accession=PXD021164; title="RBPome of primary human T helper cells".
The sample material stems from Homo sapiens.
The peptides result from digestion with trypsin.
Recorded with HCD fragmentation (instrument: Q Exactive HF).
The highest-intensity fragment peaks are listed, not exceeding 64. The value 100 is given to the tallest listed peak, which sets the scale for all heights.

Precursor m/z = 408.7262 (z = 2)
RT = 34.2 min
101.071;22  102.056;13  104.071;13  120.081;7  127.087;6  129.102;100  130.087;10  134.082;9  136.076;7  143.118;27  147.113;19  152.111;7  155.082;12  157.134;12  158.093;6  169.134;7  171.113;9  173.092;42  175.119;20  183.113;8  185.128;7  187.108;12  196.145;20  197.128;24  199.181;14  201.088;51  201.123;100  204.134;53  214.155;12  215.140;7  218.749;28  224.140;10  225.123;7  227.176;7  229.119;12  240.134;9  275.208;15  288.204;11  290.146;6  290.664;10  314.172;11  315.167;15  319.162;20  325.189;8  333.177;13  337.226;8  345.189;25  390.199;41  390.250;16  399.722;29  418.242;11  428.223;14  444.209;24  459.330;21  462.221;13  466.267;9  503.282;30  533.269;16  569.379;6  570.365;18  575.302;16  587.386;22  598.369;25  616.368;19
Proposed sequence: AEIIAD[Carbamidomethyl]K
ID confidence: 75%
Observed mass: 815.438 Da
Interpreted peaks: 102.056 = Imm-E, 129.102 = y1-H2O, 130.087 = y1-NH3, 147.113 = y1, 173.092 = a2, 201.088 = b2, 314.172 = b3, 319.162 = y2, 390.199 = y3, 399.722 = p-H2O^2, 503.282 = y4, 616.368 = y5